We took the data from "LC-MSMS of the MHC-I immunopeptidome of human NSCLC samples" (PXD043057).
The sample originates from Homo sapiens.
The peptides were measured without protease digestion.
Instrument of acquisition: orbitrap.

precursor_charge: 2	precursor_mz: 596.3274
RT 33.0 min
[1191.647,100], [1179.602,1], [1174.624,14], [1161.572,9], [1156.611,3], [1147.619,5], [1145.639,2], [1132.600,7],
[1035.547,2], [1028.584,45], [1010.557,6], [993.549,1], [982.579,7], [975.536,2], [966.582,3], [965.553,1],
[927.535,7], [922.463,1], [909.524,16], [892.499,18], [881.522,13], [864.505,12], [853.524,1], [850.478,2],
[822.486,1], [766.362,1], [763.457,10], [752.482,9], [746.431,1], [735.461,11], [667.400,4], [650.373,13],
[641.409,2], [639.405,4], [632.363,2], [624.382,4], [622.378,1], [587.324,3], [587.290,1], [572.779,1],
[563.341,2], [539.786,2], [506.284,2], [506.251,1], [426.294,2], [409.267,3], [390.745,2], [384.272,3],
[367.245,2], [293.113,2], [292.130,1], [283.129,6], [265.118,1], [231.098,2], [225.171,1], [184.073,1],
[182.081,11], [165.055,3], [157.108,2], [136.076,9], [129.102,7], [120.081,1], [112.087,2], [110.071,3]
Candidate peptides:
#1 RLRPGSIETY [0.99]
Molecular formula: C52H86N16O16; Calculated mass: 1190.6408 Da; Mass error: -0.4 ppm; Backbone bonds with an ion: 7 of 9; Source protein: Dual specificity protein phosphatase 23 (DUSP23, Q9BVJ7); Location: 127-136; Neutral mass: 1190.640 Da; Order taken from the database: P4-S6
Annotated peaks:
[1191.647,100] [precursor], [1179.602,1] [none], [1174.624,14] [none], [1161.572,9] [none], [1156.611,3] [none], [1147.619,5] [none], [1145.639,2] [none], [1132.600,7] [none],
[1035.547,2] [y9], [1028.584,45] [none], [1010.557,6] [none], [993.549,1] [b9-17], [982.579,7] [none], [975.536,2] [none], [966.582,3] [none], [965.553,1] [none],
[927.535,7] [none], [922.463,1] [y8], [909.524,16] [b8], [892.499,18] [b8-17], [881.522,13] [none], [864.505,12] [none], [853.524,1] [none], [850.478,2] [none],
[822.486,1] [none], [766.362,1] [y7], [763.457,10] [b7-17], [752.482,9] [none], [746.431,1] [none], [735.461,11] [none], [667.400,4] [b6], [650.373,13] [b6-17],
[641.409,2] [none], [639.405,4] [a6], [632.363,2] [none], [624.382,4] [none], [622.378,1] [none], [587.324,3] [precursor-18^2+], [587.290,1] [none], [572.779,1] [none],
[563.341,2] [b5-17], [539.786,2] [none], [506.284,2] [none], [506.251,1] [none], [426.294,2] [b3], [409.267,3] [b3-17], [390.745,2] [b7^2+], [384.272,3] [none],
[367.245,2] [LRP internal], [293.113,2] [none], [292.130,1] [none], [283.129,6] [y2], [265.118,1] [y2-18], [231.098,2] [none], [225.171,1] [none], [184.073,1] [none],
[182.081,11] [y1], [165.055,3] [none], [157.108,2] [none], [136.076,9] [imm(Y)], [129.102,7] [none], [120.081,1] [none], [112.087,2] [imm(R-17)], [110.071,3] [none]